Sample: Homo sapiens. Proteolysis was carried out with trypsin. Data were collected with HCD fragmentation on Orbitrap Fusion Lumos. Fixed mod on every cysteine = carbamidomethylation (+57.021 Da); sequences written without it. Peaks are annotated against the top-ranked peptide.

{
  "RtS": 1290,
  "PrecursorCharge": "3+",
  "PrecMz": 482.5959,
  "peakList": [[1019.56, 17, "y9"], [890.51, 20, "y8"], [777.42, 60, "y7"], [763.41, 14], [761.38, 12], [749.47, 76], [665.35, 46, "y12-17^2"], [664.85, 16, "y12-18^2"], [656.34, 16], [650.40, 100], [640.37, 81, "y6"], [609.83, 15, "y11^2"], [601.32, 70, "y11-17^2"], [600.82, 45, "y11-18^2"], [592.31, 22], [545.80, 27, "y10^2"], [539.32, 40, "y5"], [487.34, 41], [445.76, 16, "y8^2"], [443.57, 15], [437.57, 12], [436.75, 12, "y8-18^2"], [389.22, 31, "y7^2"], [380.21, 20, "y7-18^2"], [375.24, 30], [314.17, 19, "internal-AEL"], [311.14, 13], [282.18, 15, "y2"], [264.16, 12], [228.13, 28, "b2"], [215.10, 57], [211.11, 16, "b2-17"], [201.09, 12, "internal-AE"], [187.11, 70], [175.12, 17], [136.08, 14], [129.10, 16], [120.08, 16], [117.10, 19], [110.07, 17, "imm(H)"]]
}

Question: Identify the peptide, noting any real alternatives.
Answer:
- VQQAELHTGSLPR(+10) (prob. 99%)

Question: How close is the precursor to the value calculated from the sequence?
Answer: From the calculated m/z, 482.5960, an error of -0.2 ppm follows.